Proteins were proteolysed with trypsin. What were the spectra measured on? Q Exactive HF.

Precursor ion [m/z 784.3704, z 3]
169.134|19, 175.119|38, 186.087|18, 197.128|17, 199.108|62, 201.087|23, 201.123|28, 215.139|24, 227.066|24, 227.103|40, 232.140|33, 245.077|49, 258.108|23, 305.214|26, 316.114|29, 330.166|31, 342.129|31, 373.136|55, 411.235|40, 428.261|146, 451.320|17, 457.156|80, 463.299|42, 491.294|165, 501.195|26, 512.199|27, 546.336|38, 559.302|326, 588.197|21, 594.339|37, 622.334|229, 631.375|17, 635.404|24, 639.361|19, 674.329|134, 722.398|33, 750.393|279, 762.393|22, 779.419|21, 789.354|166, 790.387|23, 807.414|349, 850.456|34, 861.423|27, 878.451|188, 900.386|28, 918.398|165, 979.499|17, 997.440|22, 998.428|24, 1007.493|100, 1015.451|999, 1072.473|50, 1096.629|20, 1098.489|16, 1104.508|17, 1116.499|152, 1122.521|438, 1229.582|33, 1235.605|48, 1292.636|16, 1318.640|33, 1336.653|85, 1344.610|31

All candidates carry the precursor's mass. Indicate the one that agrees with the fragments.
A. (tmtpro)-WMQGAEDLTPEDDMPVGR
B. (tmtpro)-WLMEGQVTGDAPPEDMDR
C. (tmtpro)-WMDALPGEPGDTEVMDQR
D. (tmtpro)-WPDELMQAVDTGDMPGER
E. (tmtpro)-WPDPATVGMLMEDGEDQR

A fits best. Matching b and y ions: 20 for A, 2 for B, 3 for C, 2 for D and 2 for E.

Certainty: high
Peak annotations:
| m/z | ion |
|---|---|
| 175.119 | y1 |
| 232.140 | y2 |
| 428.261 | y4 |
| 559.302 | y5 |
| 674.329 | y6 |
| 789.354 | y7 |
| 918.398 | y8 |
| 1015.451 | y9 |
| 1116.499 | y10 |
| 1229.582 | y11 |
| 1344.610 | y12 |
| 491.294 | b1 |
| 622.334 | b2 |
| 750.393 | b3 |
| 807.414 | b4 |
| 878.451 | b5 |
| 1007.493 | b6 |
| 1122.521 | b7 |
| 1235.605 | b8 |
| 1336.653 | b9 |
| 411.235 | y4-NH3 |
| 900.386 | y8-H2O |
| 997.440 | y9-H2O |
| 998.428 | y9-NH3 |
| 1098.489 | y10-H2O |
| 790.387 | b4-NH3 |
| 861.423 | b5-NH3 |
| 1104.508 | b7-H2O |
| 1318.640 | b9-H2O |
| 463.299 | a1 |
| 594.339 | a2 |
| 722.398 | a3 |
| 779.419 | a4 |
| 850.456 | a5 |
| 979.499 | a6 |
| 169.134 | int. PV-CO |
| 186.087 | int. QG |
| 197.128 | int. PV |
| 199.108 | int. TP |
| 201.087 | int. AE |
| 215.139 | int. LT |
| 227.066 | int. ED-H2O |
| 227.103 | int. PE |
| 245.077 | int. ED |
| 258.108 | int. GAE |
| 316.114 | int. AED |
| 330.166 | int. DLT |
| 342.129 | int. PED |
| 373.136 | int. GAED |
| 457.156 | int. PEDD |
| 588.197 | int. PEDDM |
| 305.214 | whole tag |